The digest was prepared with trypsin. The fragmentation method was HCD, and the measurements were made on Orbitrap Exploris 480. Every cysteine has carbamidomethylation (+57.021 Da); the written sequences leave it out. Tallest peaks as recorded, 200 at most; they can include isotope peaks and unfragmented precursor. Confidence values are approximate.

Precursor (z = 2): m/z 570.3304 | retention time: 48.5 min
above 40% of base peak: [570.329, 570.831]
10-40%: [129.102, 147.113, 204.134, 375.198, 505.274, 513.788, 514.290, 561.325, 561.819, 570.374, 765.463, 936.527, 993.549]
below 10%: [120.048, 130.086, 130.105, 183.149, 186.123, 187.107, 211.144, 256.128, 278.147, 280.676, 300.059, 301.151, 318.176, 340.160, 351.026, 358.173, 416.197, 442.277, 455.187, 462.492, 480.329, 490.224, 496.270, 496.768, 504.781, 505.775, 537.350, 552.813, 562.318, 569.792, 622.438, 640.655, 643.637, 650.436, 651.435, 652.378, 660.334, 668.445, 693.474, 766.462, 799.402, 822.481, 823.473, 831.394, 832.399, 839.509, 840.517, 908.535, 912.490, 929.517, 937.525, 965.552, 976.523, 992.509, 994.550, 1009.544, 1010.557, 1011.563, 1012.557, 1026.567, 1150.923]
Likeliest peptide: LPIRGIDGNGK 0.99
Modifications: none; Chemical formula: C49H86N16O15; Theoretical neutral mass: 1138.6459 Da; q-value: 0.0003; Measured neutral mass: 1138.646 Da; Stretches of unproven order: I3-R4
Marked peaks:
570.329: precursor²⁺
570.831: precursor²⁺ isotope
513.788: y10²⁺
765.463: b7
129.102: y1-H2O
561.819: precursor-NH3²⁺
204.134: y2
505.274: y10-NH3²⁺
936.527: b9
375.198: y4
514.290: y10²⁺ isotope
561.325: precursor-H2O²⁺
993.549: b10
147.113: y1
650.436: b6
505.775: y10-NH3²⁺ isotope
622.438: a6
1026.567: y10
652.378: int PIRGID
130.086: y1-NH3
822.481: b8
766.462: b7 isotope
1009.544: y10-NH3
183.149: a2
562.318: precursor-NH3²⁺ isotope
490.224: y5
211.144: b2
929.517: y9
937.525: b9 isotope
186.123: y2-H2O
318.176: y3
912.490: y9-NH3
504.781: y10-H2O²⁺
908.535: a9
301.151: y3-NH3
965.552: a10
660.334: y7
480.329: b4
358.173: y4-NH3
994.550: b10 isotope
537.350: b5
976.523: b10-NH3
1010.557: y10-NH3 isotope
651.435: b6 isotope
799.402: y8-NH3
187.107: y2-NH3
130.105: y1-H2O isotope